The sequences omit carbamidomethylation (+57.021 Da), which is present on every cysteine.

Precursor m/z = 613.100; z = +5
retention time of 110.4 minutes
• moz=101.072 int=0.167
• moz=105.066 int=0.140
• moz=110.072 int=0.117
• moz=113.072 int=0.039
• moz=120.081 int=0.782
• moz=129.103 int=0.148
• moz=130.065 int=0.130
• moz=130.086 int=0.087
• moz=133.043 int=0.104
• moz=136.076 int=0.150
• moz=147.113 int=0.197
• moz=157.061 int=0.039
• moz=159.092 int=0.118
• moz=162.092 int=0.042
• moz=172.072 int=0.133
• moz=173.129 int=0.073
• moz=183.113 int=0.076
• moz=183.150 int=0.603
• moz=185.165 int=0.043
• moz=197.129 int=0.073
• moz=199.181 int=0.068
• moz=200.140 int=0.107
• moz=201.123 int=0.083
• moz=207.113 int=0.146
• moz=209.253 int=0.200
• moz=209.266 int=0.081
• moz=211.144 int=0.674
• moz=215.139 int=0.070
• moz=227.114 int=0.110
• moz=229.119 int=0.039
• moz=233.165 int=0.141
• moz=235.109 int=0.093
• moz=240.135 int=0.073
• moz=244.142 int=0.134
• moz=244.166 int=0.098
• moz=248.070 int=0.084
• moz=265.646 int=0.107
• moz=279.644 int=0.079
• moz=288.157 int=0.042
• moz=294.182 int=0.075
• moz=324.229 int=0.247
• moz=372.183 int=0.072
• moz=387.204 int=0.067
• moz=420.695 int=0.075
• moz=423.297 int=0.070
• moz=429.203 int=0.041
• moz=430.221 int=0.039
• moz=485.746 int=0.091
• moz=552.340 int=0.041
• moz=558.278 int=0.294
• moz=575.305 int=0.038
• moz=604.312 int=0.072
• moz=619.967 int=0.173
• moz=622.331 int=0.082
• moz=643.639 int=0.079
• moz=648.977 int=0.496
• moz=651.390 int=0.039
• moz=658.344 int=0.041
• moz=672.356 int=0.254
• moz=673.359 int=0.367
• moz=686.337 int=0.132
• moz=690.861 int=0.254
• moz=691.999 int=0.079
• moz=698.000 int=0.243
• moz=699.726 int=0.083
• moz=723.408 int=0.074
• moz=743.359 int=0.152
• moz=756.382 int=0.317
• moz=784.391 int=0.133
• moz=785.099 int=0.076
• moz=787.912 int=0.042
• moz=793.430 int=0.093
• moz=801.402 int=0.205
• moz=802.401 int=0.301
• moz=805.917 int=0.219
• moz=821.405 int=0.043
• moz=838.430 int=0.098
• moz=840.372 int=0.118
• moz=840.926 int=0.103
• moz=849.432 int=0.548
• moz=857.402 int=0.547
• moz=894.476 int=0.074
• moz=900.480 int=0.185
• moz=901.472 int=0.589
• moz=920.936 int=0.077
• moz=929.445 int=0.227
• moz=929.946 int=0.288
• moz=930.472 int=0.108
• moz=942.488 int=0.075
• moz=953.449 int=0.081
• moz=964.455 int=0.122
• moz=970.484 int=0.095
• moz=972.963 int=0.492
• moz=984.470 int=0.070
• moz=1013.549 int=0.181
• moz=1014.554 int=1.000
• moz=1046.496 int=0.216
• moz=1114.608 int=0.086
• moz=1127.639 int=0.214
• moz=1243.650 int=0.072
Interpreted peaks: Imm-F (120.08) | y14^2+ (849.43) | b7 (857.40) | y16^3+ (648.98) | y16^2+ (972.96) | y12^2+ (756.38) | b4 (558.28) | y15^2+ isotope (929.95) | y11^2+ (690.86) | y17^3+ (698.00) | y15^2+ (929.45) | y13^2+ (805.92) | y17^2+ (1046.50) | y1 (147.11) | y15^3+ (619.97) | Imm-Q (101.07) | b6 (743.36) | y1-18 (129.10) | FS-28 internal (207.11) | b2 (244.14) | GN internal (172.07) | b5 (686.34) | y16-17^2+ (964.46) | Imm-W (159.09) | b7-17 (840.37) | Imm-H (110.07) | b2-17 (227.11) | Imm-C(cam) (133.04) | y14-17^2+ (840.93) | b8 (970.48) | y6 (793.43) | FS internal (235.11) | b8^2+ (485.75) | y1-17 (130.09) | y9 (1114.61) | SC internal (248.07) | y10^2+ (622.33) | b4^2+ (279.64) | y15-17^2+ (920.94) | b7-17^2+ (420.70) | a8 (942.49) | b6^2+ (372.18) | y10 (1243.65) | a5 (658.34) | b7^2+ (429.20) | b3 (430.22)
Leading candidate: SRWQQGNIFSCSVMHEALHNRFTQK
Est. probability: 99%
Mods: only the fixed ones
Molecular formula: C132H201N43O38S2
Bonds covered: 17 of 24
Protein match: Immunoglobulin heavy constant gamma 3 (IGHG3, P01860)
Protein positions: 345-369
Residues whose order the peaks leave open: S1-R2, A17-H19, N20-Q24

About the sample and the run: Organism of origin: Homo sapiens. Recorded for this sample: material: stimulated saliva; extract: LysC and trypsin digest; method: nano-LC C18 reversed phase, Q Exactive HF, top12 DDA HCD. The proteins were cleaved with trypsin. Peptide fragmentation: HCD.